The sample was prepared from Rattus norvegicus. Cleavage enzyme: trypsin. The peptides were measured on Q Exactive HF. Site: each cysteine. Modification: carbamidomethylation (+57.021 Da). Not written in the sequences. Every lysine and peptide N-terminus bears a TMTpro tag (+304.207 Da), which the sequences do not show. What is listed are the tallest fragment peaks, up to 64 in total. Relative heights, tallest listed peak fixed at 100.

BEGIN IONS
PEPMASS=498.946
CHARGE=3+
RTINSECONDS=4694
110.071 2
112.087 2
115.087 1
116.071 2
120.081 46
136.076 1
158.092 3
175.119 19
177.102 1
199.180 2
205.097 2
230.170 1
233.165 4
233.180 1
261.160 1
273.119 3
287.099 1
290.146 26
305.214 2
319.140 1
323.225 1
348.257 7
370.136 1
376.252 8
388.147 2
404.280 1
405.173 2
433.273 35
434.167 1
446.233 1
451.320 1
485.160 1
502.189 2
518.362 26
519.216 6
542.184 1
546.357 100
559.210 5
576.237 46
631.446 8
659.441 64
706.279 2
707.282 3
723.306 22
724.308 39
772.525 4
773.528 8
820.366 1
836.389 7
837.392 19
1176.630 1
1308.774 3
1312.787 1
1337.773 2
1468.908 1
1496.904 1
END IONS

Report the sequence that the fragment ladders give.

Precursor at m/z 498.946 and 3+, hence neutral mass 1493.816 Da.

Take water plus a proton (19.018) as the start and read the y series from the C-terminus:
y1 175.119: +156.101 = R
y2 290.146: +115.027 = D
y3 405.173: +115.027 = D
y4 519.216: +114.043 = N
y5 576.237: +57.021 = G
y6 723.306: +147.069 = F
y7 836.389: +113.083 = L/I
Step from the last y ion to MH+: 658.43 = an unread stretch

From the N-terminus, the b series, with one proton (1.007) as its origin:
b1 376.252: +375.245 = A with the terminal +304.21
b2 433.273: +57.021 = G
b3 546.357: +113.084 = L/I
b4 659.441: +113.084 = L/I
b5 772.525: +113.084 = L/I

Matched to AGLILFGNDDR, 1493.816 Da calc. Telling L from I takes more than these masses.

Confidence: 99%
Ion assignments: b3 546.357 | b4 659.441 | y5 576.237 | imm(F) 120.081 | b2 433.273 | a3 518.362 | y2 290.146 | y6 723.306 | y1 175.119 | a4 631.446 | b1 376.252 | y7 836.389 | a1 348.257 | y4 519.216 | y5-17 559.210 | b5 772.525 | internal-LF-28 233.165 | y1-17 158.092 | y2-17 273.119 | cleaved tag 305.214 | y4-17 502.189 | y3 405.173 | y3-17 388.147 | y6-17 706.279 | imm(R-17) 112.087 | internal-FG 205.097 | internal-FGND 434.167 | internal-GND 287.099 | internal-LF 261.160 | internal-FGN 319.140 | internal-FG-28 177.102